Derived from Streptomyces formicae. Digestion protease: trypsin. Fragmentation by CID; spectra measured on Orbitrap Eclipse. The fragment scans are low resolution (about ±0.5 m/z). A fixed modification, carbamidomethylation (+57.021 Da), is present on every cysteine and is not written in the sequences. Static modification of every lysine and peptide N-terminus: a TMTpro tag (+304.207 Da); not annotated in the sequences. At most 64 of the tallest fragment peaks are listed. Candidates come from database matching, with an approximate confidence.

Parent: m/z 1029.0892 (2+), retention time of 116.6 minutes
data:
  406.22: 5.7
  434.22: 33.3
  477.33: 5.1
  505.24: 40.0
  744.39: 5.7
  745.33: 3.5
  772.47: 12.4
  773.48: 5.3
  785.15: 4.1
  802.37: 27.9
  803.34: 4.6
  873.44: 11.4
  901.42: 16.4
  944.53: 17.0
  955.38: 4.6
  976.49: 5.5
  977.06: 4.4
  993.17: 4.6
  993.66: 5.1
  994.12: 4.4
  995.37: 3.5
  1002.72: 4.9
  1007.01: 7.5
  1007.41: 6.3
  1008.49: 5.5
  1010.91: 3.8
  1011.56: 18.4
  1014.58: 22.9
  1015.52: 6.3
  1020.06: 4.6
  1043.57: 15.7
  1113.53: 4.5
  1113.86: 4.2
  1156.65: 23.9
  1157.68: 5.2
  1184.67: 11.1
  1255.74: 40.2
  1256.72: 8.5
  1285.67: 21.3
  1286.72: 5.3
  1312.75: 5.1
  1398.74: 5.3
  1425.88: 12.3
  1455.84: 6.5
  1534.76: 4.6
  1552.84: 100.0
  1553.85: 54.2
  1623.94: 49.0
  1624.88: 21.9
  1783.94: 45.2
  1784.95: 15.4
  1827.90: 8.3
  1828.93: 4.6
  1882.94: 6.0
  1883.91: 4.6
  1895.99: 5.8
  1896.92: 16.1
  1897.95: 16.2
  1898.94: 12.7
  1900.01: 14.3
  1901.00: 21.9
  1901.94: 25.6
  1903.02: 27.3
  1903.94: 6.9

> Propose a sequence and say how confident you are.
  EAPGLTAVLVGLGWDVR: 99%

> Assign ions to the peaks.
745.33: y6; 802.37: y7; 901.42: y8; 1014.58: y9; 1113.53: y10; 1184.67: y11; 1285.67: y12; 1398.74: y13; 1455.84: y14; 1552.84: y15; 1623.94: y16; 434.22: b1; 505.24: b2; 772.47: b5; 873.44: b6; 944.53: b7; 1043.57: b8; 1156.65: b9; 1255.74: b10; 1312.75: b11; 1425.88: b12; 1783.94: b15; 1882.94: b16; 1534.76: y15-H2O; 406.22: a1; 477.33: a2; 744.39: a5; 1020.06: precursor-H2O^2; 773.48: b5 iso1; 803.34: y7 iso1; 1015.52: y9 iso1; 1157.68: b9 iso1; 1256.72: b10 iso1; 1286.72: y12 iso1; 1553.85: y15 iso1; 1624.88: y16 iso1; 1784.95: b15 iso1; 1883.91: b16 iso1

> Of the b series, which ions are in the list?
b1, b2, b5, b6, b7, b8, b9, b10, b11, b12, b15 and b16.

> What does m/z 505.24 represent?
The m/z 505.24 peak is b2, meaning the first 2 residues (EA), charge 1+.